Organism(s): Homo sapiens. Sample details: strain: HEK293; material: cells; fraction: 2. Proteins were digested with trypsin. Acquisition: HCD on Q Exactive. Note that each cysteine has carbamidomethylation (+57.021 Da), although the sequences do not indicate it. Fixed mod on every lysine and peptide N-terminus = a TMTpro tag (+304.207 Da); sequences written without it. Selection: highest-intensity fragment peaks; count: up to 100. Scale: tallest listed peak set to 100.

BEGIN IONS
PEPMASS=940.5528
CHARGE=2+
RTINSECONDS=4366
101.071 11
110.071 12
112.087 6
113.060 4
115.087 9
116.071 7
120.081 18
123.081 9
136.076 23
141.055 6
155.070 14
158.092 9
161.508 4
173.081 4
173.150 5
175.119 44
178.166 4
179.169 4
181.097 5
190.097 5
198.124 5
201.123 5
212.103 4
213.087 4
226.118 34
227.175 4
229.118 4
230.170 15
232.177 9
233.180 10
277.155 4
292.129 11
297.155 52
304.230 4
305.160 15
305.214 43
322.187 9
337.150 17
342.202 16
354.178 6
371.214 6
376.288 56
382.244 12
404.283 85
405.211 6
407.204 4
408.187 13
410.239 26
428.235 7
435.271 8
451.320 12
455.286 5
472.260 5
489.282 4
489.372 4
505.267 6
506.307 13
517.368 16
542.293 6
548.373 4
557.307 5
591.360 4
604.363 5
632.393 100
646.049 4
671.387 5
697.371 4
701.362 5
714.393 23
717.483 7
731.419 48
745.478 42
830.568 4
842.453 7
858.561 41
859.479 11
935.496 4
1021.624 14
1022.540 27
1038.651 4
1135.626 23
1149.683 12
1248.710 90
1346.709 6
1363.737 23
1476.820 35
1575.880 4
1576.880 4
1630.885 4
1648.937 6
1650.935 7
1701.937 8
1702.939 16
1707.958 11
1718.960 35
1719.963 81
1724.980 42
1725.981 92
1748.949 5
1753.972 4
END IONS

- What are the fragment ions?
  y1 175.119
y2 322.187
y3 435.271
y4 506.307
y6 731.419
y7 859.479
y8 1022.540
y9 1135.626
y10 1248.710
y11 1363.737
y12 1476.820
b1 404.283
b2 517.368
b3 632.393
b4 745.478
b5 858.561
b6 1021.624
b7 1149.683
y1-NH3 158.092
y2-NH3 305.160
y4-NH3 489.282
y6-NH3 714.393
y7-NH3 842.453
y11-NH3 1346.709
a1 376.288
a2 489.372
a4 717.483
a5 830.568
int(QP-CO) 198.124
int(LD-CO) 201.123
int(QP) 226.118
int(II) 227.175
int(LD) 229.118
int(IY) 277.155
int(YQ) 292.129
int(PQA) 297.155
int(LDI) 342.202
int(QPQ) 354.178
int(IYQ) 405.211
int(PQAI) 410.239
int(LDII) 455.286
int(DIIY) 505.267
int(PQAIF) 557.307
imm(Q) 101.071
imm(R-NH3) 112.087
imm(F) 120.081
imm(Y) 136.076
intact tag 305.214

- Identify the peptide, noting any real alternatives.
  VLDIIYQPQAIFR
Match probability: 0.99

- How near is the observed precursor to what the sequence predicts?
  +1.0 ppm, based on a calculated m/z of 940.5519.

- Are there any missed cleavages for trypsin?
  Zero.